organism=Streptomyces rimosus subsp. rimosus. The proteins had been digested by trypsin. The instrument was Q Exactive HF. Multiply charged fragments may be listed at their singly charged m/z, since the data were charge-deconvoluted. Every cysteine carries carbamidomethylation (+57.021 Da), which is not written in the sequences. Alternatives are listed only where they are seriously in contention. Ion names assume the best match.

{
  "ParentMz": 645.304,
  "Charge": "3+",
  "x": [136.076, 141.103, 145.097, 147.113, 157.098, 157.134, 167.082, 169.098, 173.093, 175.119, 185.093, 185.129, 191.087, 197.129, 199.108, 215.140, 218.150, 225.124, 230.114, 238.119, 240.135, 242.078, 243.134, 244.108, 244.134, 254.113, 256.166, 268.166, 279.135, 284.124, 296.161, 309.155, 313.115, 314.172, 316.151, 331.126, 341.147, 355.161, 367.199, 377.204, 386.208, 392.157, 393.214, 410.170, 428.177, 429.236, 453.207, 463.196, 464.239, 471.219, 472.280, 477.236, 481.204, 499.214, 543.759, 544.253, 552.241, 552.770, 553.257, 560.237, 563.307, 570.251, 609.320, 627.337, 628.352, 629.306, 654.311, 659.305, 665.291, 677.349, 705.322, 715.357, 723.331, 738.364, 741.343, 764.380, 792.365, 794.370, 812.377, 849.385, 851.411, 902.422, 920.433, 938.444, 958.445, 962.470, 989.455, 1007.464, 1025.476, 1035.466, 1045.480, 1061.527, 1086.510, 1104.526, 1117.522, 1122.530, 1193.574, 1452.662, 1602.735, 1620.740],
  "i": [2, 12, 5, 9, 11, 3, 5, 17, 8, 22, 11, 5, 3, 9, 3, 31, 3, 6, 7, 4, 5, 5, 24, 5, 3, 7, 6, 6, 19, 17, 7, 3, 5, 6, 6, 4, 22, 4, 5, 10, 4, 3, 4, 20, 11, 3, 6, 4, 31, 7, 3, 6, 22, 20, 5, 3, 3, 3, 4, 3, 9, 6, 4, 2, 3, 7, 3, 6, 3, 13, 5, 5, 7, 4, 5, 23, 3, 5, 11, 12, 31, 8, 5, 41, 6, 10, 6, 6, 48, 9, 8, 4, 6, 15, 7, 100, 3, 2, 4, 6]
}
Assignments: {"147.113": "y1 +K", "377.204": "y3 +TE", "464.239": "y4 +S", "563.307": "y5 +V", "677.349": "y6 +N", "764.380": "y7 +S", "851.411": "y8 +S", "938.444": "y9 +S", "1025.476": "y10 +S", "1122.530": "y11 +P", "1193.574": "y12 +A", "1620.740": "y17", "243.134": "b2 +EL", "314.172": "b3 +A", "654.311": "b7", "741.343": "b8 +S", "812.377": "b9 +A", "920.433": "y9-H2O", "1007.464": "y10-H2O", "1104.526": "y11-H2O", "553.257": "y11-NH3^2+", "1602.735": "y17-H2O", "225.124": "b2-H2O", "296.161": "b3-H2O", "393.214": "b4-H2O", "723.331": "b8-H2O", "794.370": "b9-H2O", "215.140": "a2", "141.103": "internal-AP-CO", "157.098": "internal-PS-CO", "157.134": "internal-LA-CO", "167.082": "internal-PS-H2O", "169.098": "internal-AP", "185.093": "internal-PS", "185.129": "internal-LA", "240.135": "internal-APA", "284.124": "internal-PAN[Deamidated]", "331.126": "internal-AN[Deamidated]GS", "341.147": "internal-PAN[Deamidated]G", "355.161": "internal-APAN[Deamidated]", "428.177": "internal-PAN[Deamidated]GS", "499.214": "internal-PAN[Deamidated]GSA"}
Likeliest peptide: ELAPAN[Deamidated]GSAPSSSSNVSTEK, probability 95%
Mods: deamidation on N6; Elemental formula: C78H128N22O35; Explained intensity: 63%; Cleavages seen: 14 of 19; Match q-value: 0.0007; From protein: ATP-dependent zinc metalloprotease FtsH (ftsH1, A0ABY3Z1S7); Residues: 641-660